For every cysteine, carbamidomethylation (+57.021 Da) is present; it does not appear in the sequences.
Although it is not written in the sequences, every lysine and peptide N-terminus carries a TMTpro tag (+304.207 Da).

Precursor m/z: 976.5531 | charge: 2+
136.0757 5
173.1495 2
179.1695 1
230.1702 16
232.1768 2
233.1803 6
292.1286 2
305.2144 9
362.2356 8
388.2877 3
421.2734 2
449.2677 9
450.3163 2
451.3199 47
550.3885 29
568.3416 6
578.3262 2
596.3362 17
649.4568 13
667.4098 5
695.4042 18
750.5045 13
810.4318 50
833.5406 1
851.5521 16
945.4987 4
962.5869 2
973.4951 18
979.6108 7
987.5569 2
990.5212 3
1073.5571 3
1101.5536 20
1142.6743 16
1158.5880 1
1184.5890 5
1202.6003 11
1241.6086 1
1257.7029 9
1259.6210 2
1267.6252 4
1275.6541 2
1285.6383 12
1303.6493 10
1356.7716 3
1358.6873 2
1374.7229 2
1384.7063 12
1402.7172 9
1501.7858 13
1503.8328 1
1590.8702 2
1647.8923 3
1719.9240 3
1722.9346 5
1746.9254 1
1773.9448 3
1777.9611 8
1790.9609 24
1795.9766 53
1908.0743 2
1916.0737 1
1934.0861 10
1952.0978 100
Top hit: GSFVDYQTTVVK
Confidence: secure
Mods: only the fixed ones
Molecular formula: C77[13C]14H144N16[15N]4O26
Error: +0.2 ppm
Explained intensity: 76%
Cleavages seen: 11 of 11
Precursor neutral mass: 1951.092 Da
Order not fixed by the main ion series: none
Assignments: 136.0757 (Imm-Y) | 292.1286 (YQ internal) | 305.2144 (intact tag) | 362.2356 (b1) | 421.2734 (a2) | 449.2677 (b2) | 451.3199 (y1) | 550.3885 (y2) | 568.3416 (a3) | 578.3262 (b3-18) | 596.3362 (b3) | 649.4568 (y3) | 667.4098 (a4) | 695.4042 (b4) | 750.5045 (y4) | 810.4318 (b5) | 833.5406 (y5-18) | 851.5521 (y5) | 945.4987 (a6) | 962.5869 (y6-17) | 973.4951 (b6) | 979.6108 (y6) | 1073.5571 (a7) | 1101.5536 (b7) | 1142.6743 (y7) | 1184.5890 (b8-18) | 1202.6003 (b8) | 1257.7029 (y8) | 1275.6541 (a9) | 1285.6383 (b9-18) | 1303.6493 (b9) | 1356.7716 (y9) | 1374.7229 (a10) | 1384.7063 (b10-18) | 1402.7172 (b10) | 1501.7858 (b11) | 1503.8328 (y10) | 1590.8702 (y11) | 1952.0978 (precursor)

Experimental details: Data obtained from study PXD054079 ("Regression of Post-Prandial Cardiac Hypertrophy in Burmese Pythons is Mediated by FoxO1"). Species: Python bivittatus. Conditions of this sample: material: heart ventricle tissue; mixed: pooled feeding timepoints (TMT multiplex). Digested with trypsin. The spectra were recorded on Q Exactive HF-X. The software merged each recognised isotope cluster into one peak at charge 1.